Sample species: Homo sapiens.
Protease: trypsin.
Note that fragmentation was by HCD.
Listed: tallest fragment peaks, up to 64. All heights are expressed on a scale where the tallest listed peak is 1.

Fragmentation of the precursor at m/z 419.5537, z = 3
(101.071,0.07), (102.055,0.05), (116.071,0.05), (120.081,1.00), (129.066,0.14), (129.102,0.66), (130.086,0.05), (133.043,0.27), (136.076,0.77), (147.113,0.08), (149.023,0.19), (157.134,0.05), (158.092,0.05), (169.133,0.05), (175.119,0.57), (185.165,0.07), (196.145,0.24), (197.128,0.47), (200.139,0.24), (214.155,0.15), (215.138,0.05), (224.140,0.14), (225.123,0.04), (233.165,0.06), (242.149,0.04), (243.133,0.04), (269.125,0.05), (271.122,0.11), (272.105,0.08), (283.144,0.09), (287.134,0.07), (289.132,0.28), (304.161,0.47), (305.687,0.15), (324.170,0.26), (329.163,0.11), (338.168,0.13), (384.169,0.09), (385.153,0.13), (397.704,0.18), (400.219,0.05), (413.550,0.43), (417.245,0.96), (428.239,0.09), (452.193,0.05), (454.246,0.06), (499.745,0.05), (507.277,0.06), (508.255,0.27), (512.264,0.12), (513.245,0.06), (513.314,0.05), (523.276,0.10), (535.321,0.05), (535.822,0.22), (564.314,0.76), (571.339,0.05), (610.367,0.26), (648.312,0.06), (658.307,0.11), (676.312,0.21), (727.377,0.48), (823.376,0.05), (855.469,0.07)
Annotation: 101.071 a1, 102.055 imm. E, 120.081 imm. F, 133.043 imm. C(cam), 136.076 imm. Y, 158.092 y1-NH3, 175.119 y1, 214.155 a2, 215.138 int. LE-CO, 224.140 b2-H2O, 225.123 b2-NH3, 242.149 b2, 243.133 int. LE, 287.134 y2-NH3, 289.132 int. C(cam)K, 304.161 y2, 338.168 b5-H2O^2, 384.169 b3-H2O, 385.153 b3-NH3, 400.219 y3-NH3, 413.550 p-H2O^3, 417.245 y3, 428.239 y6^2, 452.193 int. C(cam)KY, 499.745 y7-NH3^2, 508.255 y7^2, 512.264 b4-H2O, 513.245 b4-NH3, 564.314 y4, 676.312 b5-NH3, 727.377 y5, 823.376 b6-NH3, 855.469 y6
Peptide call: QIC(cam)KYFLER
Conf.: 99%
Modified residues: carbamidomethylation on C3; Chemical formula: C57H89N15O15S; Monoisotopic mass: 1255.6383 Da; Error: +0.7 ppm; Explained intensity: 65%; Cleavages seen: 7 of 8; Protein match: Zinc finger CCCH domain-containing protein 8 (ZC3H8, Q8N5P1); Protein positions: 195-203; Observed mass: 1255.639 Da; Residues the ladder does not order: Q1-I2